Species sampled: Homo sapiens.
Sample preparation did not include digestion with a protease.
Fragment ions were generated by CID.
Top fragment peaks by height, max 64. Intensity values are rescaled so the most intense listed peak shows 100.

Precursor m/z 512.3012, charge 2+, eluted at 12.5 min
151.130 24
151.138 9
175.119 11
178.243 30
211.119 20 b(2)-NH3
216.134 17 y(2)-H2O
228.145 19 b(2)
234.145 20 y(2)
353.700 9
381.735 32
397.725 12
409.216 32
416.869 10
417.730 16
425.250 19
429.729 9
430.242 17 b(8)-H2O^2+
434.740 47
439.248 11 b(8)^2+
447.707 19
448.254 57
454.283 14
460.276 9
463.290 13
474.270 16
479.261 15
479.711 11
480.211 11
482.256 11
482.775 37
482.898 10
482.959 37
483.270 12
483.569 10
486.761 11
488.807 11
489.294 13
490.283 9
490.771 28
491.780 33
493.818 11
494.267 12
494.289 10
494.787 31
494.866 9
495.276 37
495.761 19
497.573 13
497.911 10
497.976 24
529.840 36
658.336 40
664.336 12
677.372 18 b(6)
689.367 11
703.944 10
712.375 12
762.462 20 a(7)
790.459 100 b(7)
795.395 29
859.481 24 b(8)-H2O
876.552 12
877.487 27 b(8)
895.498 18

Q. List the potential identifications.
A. ARGKTYISK
Chance of being right: 0.95